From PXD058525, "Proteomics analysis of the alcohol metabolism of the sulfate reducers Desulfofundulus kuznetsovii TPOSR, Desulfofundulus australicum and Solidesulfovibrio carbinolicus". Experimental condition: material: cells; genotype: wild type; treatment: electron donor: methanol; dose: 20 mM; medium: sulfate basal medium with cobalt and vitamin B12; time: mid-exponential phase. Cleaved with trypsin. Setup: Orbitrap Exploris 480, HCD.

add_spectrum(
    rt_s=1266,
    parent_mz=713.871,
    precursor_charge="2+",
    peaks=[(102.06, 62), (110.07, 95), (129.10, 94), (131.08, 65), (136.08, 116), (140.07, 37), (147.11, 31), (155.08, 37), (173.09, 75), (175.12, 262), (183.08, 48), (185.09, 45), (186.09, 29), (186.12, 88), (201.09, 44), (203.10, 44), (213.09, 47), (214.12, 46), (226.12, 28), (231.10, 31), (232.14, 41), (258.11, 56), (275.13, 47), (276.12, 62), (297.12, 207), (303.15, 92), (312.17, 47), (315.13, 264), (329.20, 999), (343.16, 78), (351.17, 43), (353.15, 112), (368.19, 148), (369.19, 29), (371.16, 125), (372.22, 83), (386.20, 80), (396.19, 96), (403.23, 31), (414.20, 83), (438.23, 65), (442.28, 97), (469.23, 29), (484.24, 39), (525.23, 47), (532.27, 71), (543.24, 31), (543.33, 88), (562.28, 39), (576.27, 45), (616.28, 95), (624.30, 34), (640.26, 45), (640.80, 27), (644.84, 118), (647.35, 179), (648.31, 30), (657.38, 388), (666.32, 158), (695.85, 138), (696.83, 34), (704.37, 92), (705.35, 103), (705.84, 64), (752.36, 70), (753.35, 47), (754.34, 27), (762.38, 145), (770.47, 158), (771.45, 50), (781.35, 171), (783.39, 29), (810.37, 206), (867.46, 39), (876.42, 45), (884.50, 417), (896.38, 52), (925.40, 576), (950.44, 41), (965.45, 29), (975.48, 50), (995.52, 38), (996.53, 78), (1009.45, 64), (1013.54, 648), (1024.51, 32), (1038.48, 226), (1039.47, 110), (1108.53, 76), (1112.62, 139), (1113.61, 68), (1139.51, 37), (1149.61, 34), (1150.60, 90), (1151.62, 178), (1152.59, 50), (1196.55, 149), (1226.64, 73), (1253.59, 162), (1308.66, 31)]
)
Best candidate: EANVENINTIPGR 99%
PTMs: none; Elemental formula: C59H99N19O22; Observed mass: 1425.727 Da; Residues whose order the peaks leave open: E1-A2
Interpreted peaks: a1 102.06 | PG internal 155.08 | a2 173.09 | y1 175.12 | b2-18 183.08 | AN internal 186.09 | NV-28 internal 186.12 | b2 201.09 | NV internal 214.12 | y2 232.14 | b3-18 297.12 | y3-17 312.17 | b3 315.13 | y3 329.20 | NVE internal 343.16 | a4 386.20 | b4-18 396.19 | b4 414.20 | y4 442.28 | b5-18 525.23 | b5 543.24 | y5 543.33 | b6-17 640.26 | y6 657.38 | precursor-17^2 705.35 | b7-18 752.36 | b7-17 753.35 | y7 770.47 | y8-17 867.46 | y8 884.50 | y9-18 995.52 | y9-17 996.53 | y9 1013.54 | y10 1112.62 | y11 1226.64